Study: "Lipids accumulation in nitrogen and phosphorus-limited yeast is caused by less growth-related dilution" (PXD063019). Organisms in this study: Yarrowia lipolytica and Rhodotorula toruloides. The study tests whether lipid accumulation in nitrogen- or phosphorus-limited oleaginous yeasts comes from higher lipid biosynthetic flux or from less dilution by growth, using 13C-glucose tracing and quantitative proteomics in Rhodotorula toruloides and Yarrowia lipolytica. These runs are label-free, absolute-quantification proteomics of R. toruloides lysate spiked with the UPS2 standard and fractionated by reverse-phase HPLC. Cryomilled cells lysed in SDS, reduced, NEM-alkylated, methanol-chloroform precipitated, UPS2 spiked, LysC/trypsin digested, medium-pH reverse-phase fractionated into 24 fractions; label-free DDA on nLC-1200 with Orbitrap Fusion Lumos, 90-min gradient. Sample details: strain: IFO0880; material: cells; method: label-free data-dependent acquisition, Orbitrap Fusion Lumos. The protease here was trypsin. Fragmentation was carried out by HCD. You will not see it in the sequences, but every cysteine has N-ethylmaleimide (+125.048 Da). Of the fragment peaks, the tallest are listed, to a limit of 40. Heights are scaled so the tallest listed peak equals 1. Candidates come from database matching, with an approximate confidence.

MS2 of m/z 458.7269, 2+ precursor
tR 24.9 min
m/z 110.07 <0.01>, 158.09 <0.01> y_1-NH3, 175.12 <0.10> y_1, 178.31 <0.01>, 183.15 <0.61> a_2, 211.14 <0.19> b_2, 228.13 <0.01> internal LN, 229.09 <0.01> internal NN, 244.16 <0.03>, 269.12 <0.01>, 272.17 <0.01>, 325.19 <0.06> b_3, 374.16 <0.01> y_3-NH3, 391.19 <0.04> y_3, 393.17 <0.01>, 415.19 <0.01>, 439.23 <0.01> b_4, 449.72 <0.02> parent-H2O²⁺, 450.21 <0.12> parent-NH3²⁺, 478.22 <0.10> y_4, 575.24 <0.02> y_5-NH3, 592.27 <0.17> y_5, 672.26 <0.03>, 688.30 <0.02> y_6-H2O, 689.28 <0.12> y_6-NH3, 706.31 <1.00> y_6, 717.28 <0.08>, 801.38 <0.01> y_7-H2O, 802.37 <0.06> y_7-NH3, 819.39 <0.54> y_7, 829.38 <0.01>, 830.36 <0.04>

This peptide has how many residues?
It contains 8 residues.

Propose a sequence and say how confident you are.
PLNNSSER
How sure: 99%
Runners-up: none in contention

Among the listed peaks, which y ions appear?
y1, y3, y4, y5, y6 and y7.

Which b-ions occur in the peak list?
b2, b3 and b4.

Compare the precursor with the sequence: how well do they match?
Referenced to the computed m/z of 458.7278, the error is -1.9 ppm.

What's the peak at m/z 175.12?
m/z 175.12 is labelled y_1, which refers to the last residue (R), charge 1+.